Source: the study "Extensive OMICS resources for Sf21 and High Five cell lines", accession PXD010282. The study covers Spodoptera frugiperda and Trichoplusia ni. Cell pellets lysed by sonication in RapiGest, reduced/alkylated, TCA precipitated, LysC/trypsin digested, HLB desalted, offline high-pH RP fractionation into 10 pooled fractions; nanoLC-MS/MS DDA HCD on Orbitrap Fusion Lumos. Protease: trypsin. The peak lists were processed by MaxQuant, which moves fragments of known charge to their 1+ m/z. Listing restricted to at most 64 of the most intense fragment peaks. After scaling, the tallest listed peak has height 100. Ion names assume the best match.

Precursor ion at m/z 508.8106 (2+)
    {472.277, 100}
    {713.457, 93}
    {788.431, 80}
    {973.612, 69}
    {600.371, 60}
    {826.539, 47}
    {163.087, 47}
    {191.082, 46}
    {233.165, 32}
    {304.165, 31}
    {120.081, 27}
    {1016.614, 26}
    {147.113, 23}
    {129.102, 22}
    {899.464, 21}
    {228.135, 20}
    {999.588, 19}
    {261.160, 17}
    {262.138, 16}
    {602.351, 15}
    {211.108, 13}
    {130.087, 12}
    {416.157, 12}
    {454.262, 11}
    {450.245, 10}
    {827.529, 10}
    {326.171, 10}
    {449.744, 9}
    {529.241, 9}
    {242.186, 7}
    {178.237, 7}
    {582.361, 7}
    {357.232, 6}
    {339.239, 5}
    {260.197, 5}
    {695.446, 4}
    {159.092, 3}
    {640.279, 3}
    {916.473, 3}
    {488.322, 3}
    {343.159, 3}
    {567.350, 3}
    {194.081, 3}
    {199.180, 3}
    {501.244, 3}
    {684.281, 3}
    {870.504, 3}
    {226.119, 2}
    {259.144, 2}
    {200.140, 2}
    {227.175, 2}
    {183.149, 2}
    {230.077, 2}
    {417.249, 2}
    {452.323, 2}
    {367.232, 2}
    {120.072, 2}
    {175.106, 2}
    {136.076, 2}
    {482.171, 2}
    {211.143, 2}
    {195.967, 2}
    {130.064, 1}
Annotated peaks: y1 +K = 147.113, y2 +D = 262.138, y4 +PI = 472.277, y5 +K = 600.371, y6 +I = 713.457, y6++ = 357.232, y7 +I = 826.539, b1 +(carb)-F = 191.082, b2 +I = 304.165, b3 +I = 417.249, b7 = 870.504, y1-H2O = 129.102, y1-NH3 = 130.087, y4-H2O = 454.262, y5-H2O = 582.361, y6-H2O = 695.446, a1 = 163.087, prec = 1016.614, int. PI-CO = 183.149, int. II-CO = 199.180, int. PI = 211.143, int. II = 227.175, int. IK = 242.186, int. PID = 326.171, int. IKP = 339.239, int. IIKP = 452.323, imm. F = 120.081
Best candidate: (carb)-FIIKPIDK
Assignment confidence: 90%
Modifications: carbamylation on the N-terminus
Precursor mass error: +0.0 ppm
Bonds covered: 6 of 7